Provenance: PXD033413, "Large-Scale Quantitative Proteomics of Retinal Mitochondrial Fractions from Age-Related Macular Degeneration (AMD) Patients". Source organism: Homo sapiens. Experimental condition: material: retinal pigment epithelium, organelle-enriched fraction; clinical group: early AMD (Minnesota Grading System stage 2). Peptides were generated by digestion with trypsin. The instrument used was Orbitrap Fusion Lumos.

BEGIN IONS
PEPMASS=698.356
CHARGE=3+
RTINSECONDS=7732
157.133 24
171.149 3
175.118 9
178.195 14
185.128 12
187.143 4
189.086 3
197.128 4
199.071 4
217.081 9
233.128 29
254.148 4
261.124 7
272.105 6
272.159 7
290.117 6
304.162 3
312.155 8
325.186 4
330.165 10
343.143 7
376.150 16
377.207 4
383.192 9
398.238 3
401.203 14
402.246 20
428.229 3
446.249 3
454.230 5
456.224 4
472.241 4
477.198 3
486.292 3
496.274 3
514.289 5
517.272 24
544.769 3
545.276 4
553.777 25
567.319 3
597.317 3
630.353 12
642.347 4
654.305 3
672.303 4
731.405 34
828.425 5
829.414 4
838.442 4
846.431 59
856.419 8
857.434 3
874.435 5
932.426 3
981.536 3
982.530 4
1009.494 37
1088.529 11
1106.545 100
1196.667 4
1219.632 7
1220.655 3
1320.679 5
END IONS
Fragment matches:
m/z 175.118: y1 +R
m/z 402.246: y3 +QV
m/z 517.272: y4 +D
m/z 630.353: y5 +L
m/z 731.405: y6 +T
m/z 846.431: y7 +D
m/z 1009.494: y8 +Y
m/z 1106.545: y9 +P
m/z 553.777: y9++
m/z 1219.632: y10 +L
m/z 1320.679: y11 +T
m/z 185.128: b2 +AL
m/z 272.159: b3 +S
m/z 401.203: b4 +E
m/z 514.289: b5 +I
m/z 642.347: b7 +AG
m/z 874.435: b9 +MT
m/z 828.425: y7-H2O
m/z 1088.529: y9-H2O
m/z 544.769: y9-H2O++
m/z 254.148: b3-H2O
m/z 383.192: b4-H2O
m/z 496.274: b5-H2O
m/z 567.319: b6-H2O
m/z 856.419: b9-H2O
m/z 157.133: a2
m/z 486.292: a5
m/z 189.086: int. SE-CO
m/z 199.071: int. SE-H2O
m/z 217.081: int. SE
m/z 233.128: int. PY-CO
m/z 261.124: int. PY
m/z 272.105: int. GMT-H2O
m/z 290.117: int. GMT
m/z 312.155: int. LSE-H2O
m/z 330.165: int. LSE
m/z 376.150: int. PYD
m/z 477.198: int. PYDT
m/z 545.276: y9-H2O++ isotope
Candidate: ALSEIAGMTLPYDTLDQVR
Probability: 99%
PTMs: none
Chemical formula: C91H149N23O31S
Theoretical neutral mass: 2092.0511 Da
Intensity explained: 84%
Protein's organism: Homo sapiens
Precursor neutral mass: 2092.046 Da